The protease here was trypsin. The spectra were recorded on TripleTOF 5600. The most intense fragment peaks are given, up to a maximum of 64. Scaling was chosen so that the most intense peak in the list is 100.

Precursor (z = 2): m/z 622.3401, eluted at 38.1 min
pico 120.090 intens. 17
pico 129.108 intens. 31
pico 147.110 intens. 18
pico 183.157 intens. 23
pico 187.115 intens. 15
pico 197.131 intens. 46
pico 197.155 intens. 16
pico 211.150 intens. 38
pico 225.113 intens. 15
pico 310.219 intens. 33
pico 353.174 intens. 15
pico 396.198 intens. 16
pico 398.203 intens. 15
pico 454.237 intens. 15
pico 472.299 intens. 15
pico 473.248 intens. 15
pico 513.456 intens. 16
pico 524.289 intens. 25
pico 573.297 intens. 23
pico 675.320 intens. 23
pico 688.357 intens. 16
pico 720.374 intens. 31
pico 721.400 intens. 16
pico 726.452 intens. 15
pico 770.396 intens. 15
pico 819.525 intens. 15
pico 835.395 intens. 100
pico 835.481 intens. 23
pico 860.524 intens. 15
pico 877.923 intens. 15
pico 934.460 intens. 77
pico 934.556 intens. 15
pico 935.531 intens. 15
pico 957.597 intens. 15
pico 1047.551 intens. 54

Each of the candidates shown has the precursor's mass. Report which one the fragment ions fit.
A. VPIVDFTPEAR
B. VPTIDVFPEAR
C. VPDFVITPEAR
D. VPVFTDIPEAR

Answer: A

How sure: high
Identified fragments: 573.30 is y5, 720.37 is y6, 835.40 is y7, 934.46 is y8, 1047.55 is y9, 197.13 is b2, 310.22 is b3, 524.29 is b5, 454.24 is y4-H2O